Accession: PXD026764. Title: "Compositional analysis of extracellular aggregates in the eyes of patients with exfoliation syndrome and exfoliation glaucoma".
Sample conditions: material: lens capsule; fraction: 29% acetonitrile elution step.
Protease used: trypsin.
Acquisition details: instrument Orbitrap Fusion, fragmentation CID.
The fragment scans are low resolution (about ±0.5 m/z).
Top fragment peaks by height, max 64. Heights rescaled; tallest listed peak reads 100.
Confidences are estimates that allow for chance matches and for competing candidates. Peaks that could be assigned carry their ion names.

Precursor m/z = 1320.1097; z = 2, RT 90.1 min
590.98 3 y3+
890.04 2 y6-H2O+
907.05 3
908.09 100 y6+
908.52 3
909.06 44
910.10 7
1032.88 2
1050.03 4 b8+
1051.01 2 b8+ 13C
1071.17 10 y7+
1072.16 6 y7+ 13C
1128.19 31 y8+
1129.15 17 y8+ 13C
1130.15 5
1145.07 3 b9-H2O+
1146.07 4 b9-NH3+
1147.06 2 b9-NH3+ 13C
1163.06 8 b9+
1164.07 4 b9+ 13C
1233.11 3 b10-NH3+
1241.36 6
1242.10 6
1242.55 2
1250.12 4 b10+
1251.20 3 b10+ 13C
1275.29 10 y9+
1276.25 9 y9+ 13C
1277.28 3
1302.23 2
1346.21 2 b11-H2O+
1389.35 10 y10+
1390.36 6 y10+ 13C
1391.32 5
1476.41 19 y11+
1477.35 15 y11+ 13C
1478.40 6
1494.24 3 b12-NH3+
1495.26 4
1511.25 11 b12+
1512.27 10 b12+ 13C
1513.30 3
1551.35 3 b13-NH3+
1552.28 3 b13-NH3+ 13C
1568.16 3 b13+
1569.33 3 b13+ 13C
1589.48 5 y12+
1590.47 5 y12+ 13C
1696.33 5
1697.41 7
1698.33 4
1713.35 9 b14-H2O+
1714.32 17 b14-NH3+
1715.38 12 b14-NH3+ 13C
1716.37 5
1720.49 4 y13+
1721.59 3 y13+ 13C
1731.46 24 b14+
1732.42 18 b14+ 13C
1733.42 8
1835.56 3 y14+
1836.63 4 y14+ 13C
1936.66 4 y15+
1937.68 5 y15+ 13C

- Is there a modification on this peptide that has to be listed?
  Yes. Reportable: carbamidomethylation on C3 and a TMT 6/10/11-plex tag on K20.

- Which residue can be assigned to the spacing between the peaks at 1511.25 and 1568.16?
  Spacing 56.91 -> glycine (G), residue mass 57.02.

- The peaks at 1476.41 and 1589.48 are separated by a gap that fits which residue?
  Peak-to-peak difference 113.07; matches leucine or isoleucine (L/I), residue mass 113.08.

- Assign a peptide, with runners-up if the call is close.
  NEC[Carbamidomethyl]LWTDMLSNFGYPGYQSK[TMT6plex] (confident)

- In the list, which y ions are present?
  y3, y6, y7, y8, y9, y10, y11, y12, y13, y14 and y15.